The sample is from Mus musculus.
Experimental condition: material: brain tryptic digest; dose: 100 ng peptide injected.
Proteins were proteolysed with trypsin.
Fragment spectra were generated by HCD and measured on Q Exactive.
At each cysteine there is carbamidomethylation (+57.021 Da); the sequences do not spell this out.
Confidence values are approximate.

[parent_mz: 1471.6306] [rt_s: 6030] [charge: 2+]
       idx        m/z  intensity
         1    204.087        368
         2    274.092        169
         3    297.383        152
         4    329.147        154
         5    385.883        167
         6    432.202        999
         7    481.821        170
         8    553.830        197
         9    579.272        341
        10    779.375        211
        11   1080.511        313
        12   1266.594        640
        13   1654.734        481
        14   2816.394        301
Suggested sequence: EPVVNDEMCDVCEVWTAESLFPCR, 90%
Mass error: +2.6 ppm; Matched intensity: 63%; Bonds covered: 5 of 23; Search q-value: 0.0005; Source protein: PHD finger protein 24 (Phf24, Q80TL4); Measured neutral mass: 2941.247 Da; Order taken from the database: E1-V11, C12-V14, T16-L20, P22-R24
Identified fragments: 329.147 -> int(VND), 432.202 -> y3, 579.272 -> y4, 1080.511 -> y9, 1266.594 -> y10, 1654.734 -> y13